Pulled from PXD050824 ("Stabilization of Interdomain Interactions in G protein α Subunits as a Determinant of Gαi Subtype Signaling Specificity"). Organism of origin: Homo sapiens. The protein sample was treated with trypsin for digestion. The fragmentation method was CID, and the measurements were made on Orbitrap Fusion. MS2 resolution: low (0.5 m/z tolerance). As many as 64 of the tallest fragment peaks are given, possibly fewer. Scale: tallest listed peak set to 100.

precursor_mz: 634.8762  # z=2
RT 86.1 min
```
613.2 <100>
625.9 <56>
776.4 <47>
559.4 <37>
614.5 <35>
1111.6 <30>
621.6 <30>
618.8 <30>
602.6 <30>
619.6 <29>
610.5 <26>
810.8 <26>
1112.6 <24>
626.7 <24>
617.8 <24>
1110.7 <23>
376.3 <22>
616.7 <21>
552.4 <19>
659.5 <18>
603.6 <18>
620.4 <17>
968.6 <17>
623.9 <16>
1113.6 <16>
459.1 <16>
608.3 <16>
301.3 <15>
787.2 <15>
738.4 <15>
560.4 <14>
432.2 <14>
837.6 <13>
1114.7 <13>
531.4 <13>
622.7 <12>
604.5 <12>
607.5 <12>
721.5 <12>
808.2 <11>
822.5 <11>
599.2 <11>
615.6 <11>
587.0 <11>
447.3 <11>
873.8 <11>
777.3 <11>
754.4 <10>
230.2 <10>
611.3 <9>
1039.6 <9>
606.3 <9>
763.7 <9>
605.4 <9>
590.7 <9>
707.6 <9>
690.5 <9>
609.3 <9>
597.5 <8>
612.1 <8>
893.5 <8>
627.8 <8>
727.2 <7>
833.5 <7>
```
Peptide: [TMT6plex]-AMVQYAK[TMT6plex]
Posterior probability: 0.99
Modified residues: a TMT 6/10/11-plex tag on the N-terminus and a TMT 6/10/11-plex tag on K7
Chemical formula: C52[13C]8H99N11[15N]2O14S
Calculated mass: 1267.7364 Da
Error: +1.1 ppm
Intensity explained: 22%
Bond coverage: 6 of 6
Protein's organism: Homo sapiens
Order not fixed by the main ion series: none
Fragment assignments: 301.3 is b1; 376.3 is y1; 432.2 is b2; 447.3 is y2; 531.4 is b3; 610.5 is y3; 625.9 is prec-H2O^2; 659.5 is b4; 721.5 is y4-NH3; 738.4 is y4; 822.5 is b5; 837.6 is y5; 893.5 is b6; 968.6 is y6